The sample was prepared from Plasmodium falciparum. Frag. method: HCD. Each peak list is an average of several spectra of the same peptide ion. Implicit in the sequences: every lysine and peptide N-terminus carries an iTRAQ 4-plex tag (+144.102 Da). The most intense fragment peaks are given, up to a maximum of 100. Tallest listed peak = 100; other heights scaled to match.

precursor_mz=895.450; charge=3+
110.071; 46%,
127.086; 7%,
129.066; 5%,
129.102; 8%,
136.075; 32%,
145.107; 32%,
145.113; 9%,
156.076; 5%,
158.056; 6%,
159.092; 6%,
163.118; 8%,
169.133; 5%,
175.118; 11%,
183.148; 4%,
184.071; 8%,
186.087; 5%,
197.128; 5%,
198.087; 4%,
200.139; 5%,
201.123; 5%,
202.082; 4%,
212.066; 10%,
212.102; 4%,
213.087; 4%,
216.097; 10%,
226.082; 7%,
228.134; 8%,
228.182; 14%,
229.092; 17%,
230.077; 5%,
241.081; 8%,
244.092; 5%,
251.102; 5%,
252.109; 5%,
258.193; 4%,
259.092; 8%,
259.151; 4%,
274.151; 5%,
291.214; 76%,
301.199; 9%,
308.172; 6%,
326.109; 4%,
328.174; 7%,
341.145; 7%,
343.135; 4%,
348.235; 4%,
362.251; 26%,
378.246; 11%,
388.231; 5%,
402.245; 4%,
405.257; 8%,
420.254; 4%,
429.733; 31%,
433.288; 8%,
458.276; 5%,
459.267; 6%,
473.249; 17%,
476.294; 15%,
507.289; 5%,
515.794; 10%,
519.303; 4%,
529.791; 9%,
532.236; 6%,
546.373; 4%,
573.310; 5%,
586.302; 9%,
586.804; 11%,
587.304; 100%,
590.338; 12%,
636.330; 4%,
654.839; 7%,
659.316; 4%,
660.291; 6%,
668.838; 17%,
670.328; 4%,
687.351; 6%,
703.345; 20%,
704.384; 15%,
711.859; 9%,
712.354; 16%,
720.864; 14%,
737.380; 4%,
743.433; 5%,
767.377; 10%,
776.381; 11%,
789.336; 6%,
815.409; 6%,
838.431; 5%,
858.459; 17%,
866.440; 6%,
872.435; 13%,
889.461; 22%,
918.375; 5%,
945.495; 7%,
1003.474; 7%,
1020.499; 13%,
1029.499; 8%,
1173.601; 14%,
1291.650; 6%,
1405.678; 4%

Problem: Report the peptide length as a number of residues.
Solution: 19 amino acid residues.

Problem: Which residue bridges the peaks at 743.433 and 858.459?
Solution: Subtraction gives 115.026, which matches the residue mass of aspartate (D) (115.027).

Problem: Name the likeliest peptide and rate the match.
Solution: YYKDSIDYSQLMGQNNNAK [0.99]

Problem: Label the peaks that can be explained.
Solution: 291.21 [y1+]; 362.25 [y2+]; 476.29 [y3+]; 590.34 [y4+]; 704.38 [y5+]; 889.46 [y7+]; 1020.50 [y8+]; 308.17 [b1+]; 743.43 [b3+]; 858.46 [b4+]; 429.73 [b4++]; 945.50 [b5+]; 473.25 [b5++]; 529.79 [b6++]; 1173.60 [b7+]; 587.30 [b7++]; 668.84 [b8++]; 712.35 [b9++]; 776.38 [b10++]; 459.27 [y3-NH3+]; 573.31 [y4-NH3+]; 687.35 [y5-NH3+]; 815.41 [y6-NH3+]; 872.44 [y7-NH3+]; 1003.47 [y8-NH3+]; 1405.68 [b9-H2O+]; 703.35 [b9-H2O++]; 767.38 [b10-H2O++]; 186.09 [int. GQ]; 198.09 [int. SQ-H2O]; 201.12 [int. SI]; 216.10 [int. SQ]; 229.09 [int. NN]; 251.10 [int. YS]; 343.14 [int. NNN]; 388.23 [int. KD]; 136.08 [imm. Y]; 145.11 [intact tag]